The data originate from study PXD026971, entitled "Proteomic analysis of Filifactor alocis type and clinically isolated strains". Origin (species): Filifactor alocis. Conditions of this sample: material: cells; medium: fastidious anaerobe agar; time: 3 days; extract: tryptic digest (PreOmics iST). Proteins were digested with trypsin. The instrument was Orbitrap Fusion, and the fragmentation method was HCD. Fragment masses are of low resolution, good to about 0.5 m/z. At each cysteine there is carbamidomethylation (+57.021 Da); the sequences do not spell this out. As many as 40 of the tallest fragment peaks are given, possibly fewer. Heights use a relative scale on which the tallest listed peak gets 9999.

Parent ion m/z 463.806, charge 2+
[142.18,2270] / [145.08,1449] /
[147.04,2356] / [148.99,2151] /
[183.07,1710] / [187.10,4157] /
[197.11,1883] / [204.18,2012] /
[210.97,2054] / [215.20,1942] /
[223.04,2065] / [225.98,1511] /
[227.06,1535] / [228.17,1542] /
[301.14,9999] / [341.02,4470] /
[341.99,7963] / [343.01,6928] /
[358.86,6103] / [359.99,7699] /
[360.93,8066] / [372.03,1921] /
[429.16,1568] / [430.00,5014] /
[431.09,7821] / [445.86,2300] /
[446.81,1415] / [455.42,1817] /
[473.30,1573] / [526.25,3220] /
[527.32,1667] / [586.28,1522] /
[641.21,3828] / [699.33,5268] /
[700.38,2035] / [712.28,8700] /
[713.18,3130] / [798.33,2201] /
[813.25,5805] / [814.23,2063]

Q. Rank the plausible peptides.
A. KVILTAPGK
P(correct): 99%

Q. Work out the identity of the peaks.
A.
* 147.04 = y1
* 204.18 = y2
* 301.14 = y3
* 372.03 = y4
* 473.30 = y5
* 586.28 = y6
* 699.33 = y7
* 798.33 = y8
* 228.17 = b2
* 341.02 = b3
* 210.97 = b2-NH3
* 700.38 = y7 isotope

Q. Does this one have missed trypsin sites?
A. Yes, 1: after K1.